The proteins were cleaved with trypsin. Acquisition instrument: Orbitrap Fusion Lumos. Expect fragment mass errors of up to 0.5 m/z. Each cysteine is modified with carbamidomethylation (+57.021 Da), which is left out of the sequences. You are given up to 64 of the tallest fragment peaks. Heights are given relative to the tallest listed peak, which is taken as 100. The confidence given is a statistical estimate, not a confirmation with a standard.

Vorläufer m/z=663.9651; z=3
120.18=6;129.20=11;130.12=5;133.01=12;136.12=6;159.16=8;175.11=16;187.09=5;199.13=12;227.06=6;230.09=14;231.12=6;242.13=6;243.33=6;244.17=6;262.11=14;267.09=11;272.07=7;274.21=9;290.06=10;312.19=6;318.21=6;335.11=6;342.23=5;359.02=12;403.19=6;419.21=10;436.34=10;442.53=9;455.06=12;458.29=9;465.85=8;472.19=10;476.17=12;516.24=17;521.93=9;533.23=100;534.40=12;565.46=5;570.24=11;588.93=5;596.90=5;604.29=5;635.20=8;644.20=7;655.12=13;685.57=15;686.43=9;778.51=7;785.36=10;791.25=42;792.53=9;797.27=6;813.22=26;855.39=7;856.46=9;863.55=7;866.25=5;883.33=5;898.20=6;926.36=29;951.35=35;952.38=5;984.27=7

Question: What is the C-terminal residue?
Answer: Arginine [R].

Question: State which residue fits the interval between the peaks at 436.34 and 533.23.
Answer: The spacing of 96.89 matches proline (P), whose residue mass is 97.05.

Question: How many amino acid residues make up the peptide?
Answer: 15 residues in total.

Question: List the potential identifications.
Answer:
  KYYDGWLICEEPTCR (99%)

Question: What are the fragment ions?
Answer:
533.23 → y4
791.25 → y6
951.35 → y7
926.36 → b7
813.22 → b6
516.24 → y4-NH3
175.11 → y1
534.40 → y4 isotope
476.17 → y7 2+
267.09 → y4 2+
570.24 → b4
436.34 → y3
419.21 → y3-NH3
785.36 → a6
274.21 → b2-H2O
159.16 → W immonium
644.20 → y5-H2O
335.11 → y2
136.12 → Y immonium
952.38 → y7 isotope